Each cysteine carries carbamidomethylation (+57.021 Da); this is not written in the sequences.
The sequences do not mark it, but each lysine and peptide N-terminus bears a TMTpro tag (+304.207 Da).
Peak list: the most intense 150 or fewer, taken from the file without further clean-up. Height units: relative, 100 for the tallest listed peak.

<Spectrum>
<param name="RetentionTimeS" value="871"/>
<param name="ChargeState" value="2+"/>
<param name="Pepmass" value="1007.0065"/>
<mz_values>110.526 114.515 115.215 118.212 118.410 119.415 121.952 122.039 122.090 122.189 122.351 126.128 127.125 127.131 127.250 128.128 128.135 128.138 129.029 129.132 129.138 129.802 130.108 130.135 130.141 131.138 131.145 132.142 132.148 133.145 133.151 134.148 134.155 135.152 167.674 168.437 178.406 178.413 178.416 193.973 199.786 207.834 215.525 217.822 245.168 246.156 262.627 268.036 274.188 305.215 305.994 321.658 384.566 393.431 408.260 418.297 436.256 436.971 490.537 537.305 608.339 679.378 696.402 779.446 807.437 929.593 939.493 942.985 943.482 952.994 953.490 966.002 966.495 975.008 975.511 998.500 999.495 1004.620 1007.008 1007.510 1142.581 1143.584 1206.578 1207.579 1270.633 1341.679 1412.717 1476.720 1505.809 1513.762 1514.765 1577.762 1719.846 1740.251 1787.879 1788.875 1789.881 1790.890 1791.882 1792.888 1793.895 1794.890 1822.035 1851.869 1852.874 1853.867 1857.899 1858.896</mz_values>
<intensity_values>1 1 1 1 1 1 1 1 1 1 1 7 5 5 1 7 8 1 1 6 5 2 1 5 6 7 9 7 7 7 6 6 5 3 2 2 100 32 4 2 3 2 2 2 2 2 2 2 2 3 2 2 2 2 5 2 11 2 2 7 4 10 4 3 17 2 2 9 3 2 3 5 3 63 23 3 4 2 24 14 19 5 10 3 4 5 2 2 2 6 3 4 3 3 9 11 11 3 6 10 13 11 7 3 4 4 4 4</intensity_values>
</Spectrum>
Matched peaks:
274.188: y2
1206.578: y11
1476.720: y14
1577.762: y15
436.256: b1
537.305: b2
608.339: b3
679.378: b4
807.437: b5
1142.581: y11-CH4SO
1270.633: y12-CH4SO
1341.679: y13-CH4SO
1412.717: y14-CH4SO
1513.762: y15-CH4SO
408.260: a1
779.446: a5
975.008: prec-CH4SO(2+)
998.500: prec-NH3(2+)
1007.008: prec(2+)
305.215: whole tag
126.128: tag reporter
127.125: tag reporter
127.131: tag reporter
128.128: tag reporter
128.135: tag reporter
128.138: tag reporter
129.132: tag reporter
129.138: tag reporter
130.135: tag reporter
130.141: tag reporter
131.138: tag reporter
131.145: tag reporter
132.142: tag reporter
132.148: tag reporter
133.145: tag reporter
133.151: tag reporter
134.148: tag reporter
134.155: tag reporter
135.152: tag reporter
975.511: prec-CH4SO(2+) isotope
1007.510: prec(2+) isotope
1143.584: y11-CH4SO isotope
1207.579: y11 isotope
1514.765: y15-CH4SO isotope
Ranking:
  MTAAQPSETTVGNM[+15.9949]VR (90%)
PTMs: oxidation on M14 | Formula: C76[13C]7H142N22[15N]2O29S2 | Error: -0.3 ppm | Matched intensity: 52% | Residues whose order the peaks leave open: P6-M14, V15-R16

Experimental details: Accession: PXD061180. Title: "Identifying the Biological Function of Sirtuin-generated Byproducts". Sample species: Homo sapiens. Recorded for this sample: strain: HCT116; material: cell lysate; extract: soluble fraction after 48-58 °C heat gradient; multiplexed treatments: water control, O-acetyl-ADP-ribose, ADP-ribose, nicotinamide, NAD, AMP (1 mM each). The proteins underwent trypsin digestion. The spectra come from Orbitrap Fusion Lumos, and fragmentation was by HCD.